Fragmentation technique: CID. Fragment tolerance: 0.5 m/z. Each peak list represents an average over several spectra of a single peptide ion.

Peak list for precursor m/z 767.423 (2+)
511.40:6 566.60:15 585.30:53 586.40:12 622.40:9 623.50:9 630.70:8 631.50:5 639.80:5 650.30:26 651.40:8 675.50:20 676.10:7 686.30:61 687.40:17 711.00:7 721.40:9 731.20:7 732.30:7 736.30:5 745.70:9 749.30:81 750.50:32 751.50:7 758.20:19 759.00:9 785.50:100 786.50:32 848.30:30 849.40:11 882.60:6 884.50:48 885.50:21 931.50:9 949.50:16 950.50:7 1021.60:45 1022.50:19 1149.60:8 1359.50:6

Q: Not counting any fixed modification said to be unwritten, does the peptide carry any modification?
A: Modifications to report: none.

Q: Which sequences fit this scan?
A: LAAEQHVVTPALER (prob. 0.99)

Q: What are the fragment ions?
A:
y9(2+)	511.40
y5	585.30
y5+i	586.40
a6	622.40
y11(2+)	639.80
b6	650.30
b6+i	651.40
y12(2+)	675.50
y6	686.30
y6+i	687.40
y13(2+)	711.00
a7	721.40
b7	749.30
p-H2O(2+)	758.20
y7	785.50
y7+i	786.50
b8	848.30
b8+i	849.40
y8	884.50
y8+i	885.50
b9-H2O	931.50
b9	949.50
b9+i	950.50
y9	1021.60
y9+i	1022.50
y10	1149.60

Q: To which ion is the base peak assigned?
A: The peak at m/z 785.50 is assigned to y7, which represents the last 7 residues (VTPALER), charge 1+.

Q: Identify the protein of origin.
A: Glycerol dehydrogenase (gldA, P0A9S5), residues 219 to 232.

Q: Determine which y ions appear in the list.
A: y5, y6, y7, y8, y9, y10, y11, y12 and y13.